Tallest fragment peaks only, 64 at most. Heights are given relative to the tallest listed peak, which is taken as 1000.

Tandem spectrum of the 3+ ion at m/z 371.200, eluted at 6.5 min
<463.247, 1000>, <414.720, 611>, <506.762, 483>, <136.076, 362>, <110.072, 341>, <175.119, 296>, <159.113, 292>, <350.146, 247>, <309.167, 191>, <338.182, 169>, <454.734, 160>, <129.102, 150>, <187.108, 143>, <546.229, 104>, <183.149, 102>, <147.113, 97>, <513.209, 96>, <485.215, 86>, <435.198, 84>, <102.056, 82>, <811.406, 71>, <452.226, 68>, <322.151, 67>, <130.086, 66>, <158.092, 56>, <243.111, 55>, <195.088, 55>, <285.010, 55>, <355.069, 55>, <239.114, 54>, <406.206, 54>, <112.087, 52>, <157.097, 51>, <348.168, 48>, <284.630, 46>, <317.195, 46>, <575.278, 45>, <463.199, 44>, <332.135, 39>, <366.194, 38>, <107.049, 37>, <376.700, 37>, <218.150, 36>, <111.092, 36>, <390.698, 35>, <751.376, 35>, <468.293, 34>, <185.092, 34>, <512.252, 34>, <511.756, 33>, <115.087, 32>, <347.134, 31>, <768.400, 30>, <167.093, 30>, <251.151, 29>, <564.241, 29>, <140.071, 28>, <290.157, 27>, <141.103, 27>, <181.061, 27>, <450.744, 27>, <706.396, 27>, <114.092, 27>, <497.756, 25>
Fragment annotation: immonium E (102.056), immonium R-NH3 (112.087), SP-CO internal (157.097), y1-NH3 (158.092), a2 (159.113), y1 (175.119), SP internal (185.092), b2 (187.108), y8^3 (309.167), y3 (317.195), y6^2 (366.194), y7-NH3^2 (406.206), y7^2 (414.720), y8-NH3^2 (454.734), y8^2 (463.247), y9-H2O^2 (497.756), y9^2 (506.762), y5 (575.278), y7-NH3 (811.406)
Best match: VSPPREEAAR - 99%
Elemental formula: C46H78N16O16
Monoisotopic mass: 1110.5782 Da
Matched intensity: 54%
Bond coverage: 7 of 9
Precursor neutral mass: 1110.578 Da
Stretches of unproven order: none

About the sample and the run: Derived from Homo sapiens. Sample conditions: material: ejaculated spermatozoa. Fragment ions were generated by HCD.